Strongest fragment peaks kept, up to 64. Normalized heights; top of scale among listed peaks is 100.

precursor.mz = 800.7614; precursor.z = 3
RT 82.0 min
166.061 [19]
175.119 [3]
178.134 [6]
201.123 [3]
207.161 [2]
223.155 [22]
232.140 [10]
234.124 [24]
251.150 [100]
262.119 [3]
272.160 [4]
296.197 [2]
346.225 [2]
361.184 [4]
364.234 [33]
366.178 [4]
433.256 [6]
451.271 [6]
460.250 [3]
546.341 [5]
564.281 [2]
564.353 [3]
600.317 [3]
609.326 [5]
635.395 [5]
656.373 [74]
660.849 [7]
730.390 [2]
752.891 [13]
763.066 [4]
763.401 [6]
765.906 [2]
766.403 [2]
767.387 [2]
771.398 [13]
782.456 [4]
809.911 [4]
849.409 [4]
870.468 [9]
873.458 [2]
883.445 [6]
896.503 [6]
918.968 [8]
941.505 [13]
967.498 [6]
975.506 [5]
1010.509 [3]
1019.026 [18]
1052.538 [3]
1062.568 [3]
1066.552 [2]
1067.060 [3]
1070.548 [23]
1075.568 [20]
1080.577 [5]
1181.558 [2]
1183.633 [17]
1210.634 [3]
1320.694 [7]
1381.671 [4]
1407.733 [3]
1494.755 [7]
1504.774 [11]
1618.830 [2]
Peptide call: LHLSLAFNPSHLEAVDPVVEGR (near certain, 99%)
PTMs: none | Elemental formula: C108H170N30O32 | Precursor mass error: +1.1 ppm | Bonds covered: 20 of 21 | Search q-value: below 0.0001 | Species: Myxococcus xanthus
Peak assignments: 251.150 (b2); 656.373 (y6); 364.234 (b3); 234.124 (internal FN-CO); 1070.548 (y10); 223.155 (a2); 1075.568 (y20(2+)); 1019.026 (y19(2+)); 1183.633 (y11); 941.505 (y9); 752.891 (y14(2+)); 771.398 (y7); 1504.774 (y14); 232.140 (y2); 870.468 (y8); 918.968 (y17(2+)); 660.849 (y12(2+)); 1320.694 (y12); 763.401 (y21(3+) isotope); 896.503 (b8); 433.256 (b4-H2O); 451.271 (b4); 883.445 (y16(2+)); 635.395 (b6); 1080.577 (b10); 975.506 (y18(2+)); 546.341 (b5-H2O); 609.326 (b11(2+)); 361.184 (y3); 809.911 (y15(2+)); 763.066 (y21(3+)); 272.160 (internal SLA); 782.456 (b7); 1067.060 (y20-NH3(2+)); 175.119 (y1); 460.250 (y4); 262.119 (internal FN); 1010.509 (y19-NH3(2+)); 1407.733 (y13); 201.123 (internal LS); 564.353 (b5); 600.317 (b11-H2O(2+)); 1052.538 (y10-H2O); 1062.568 (b10-H2O); 766.403 (b14(2+) isotope); 346.225 (b3-H2O); 564.281 (internal PSHLE); 730.390 (b13(2+)); 296.197 (internal PVV); 1618.830 (y15); 765.906 (b14(2+)); 1066.552 (y20-H2O(2+))

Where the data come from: The sample is from Myxococcus xanthus DK 1622. Conditions of this sample: strain: DK1622 derivative. The digestion used trypsin. What were the spectra measured on? Q Exactive.